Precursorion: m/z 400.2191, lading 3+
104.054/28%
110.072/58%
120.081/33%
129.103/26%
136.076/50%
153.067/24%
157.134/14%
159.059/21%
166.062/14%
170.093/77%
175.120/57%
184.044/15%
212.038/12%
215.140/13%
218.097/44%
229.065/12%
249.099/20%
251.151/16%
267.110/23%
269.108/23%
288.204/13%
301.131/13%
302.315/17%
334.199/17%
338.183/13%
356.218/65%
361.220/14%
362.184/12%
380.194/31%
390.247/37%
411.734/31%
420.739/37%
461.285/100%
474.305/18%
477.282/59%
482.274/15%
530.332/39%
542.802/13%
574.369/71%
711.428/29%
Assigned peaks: M immonium (104.054), H immonium (110.072), y(1) (175.120), a(2) (218.097), b(2)-NH3 (229.065), EH-H2O internal (249.099), HL internal (251.151), EH internal (267.110), y(6)++ (356.218), LEH-H2O internal (362.184), LEH internal (380.194), y(3) (390.247), y(7)-H2O++ (411.734), y(7)++ (420.739), y(4) (461.285), y(8)++ (477.282), y(9)++ (542.802), y(5) (574.369), y(6) (711.428)
Interpretation: NMLEHLASKR - secure, 99%
Modified residues: none; Molecular formula: C50H87N17O15S; Calculated mass: 1197.6288 Da; Precursor error: +5.5 ppm; Bonds covered: 8 of 9; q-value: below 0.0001; From protein: Neutral alpha-glucosidase AB (GANAB, F1N6Y1); Location: 473-482; Observed mass: 1197.635 Da

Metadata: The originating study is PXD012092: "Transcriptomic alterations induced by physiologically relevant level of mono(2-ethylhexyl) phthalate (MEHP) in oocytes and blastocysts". The sample is from Bos taurus. The proteins were cleaved with trypsin. Mass spectrometer used: Q Exactive.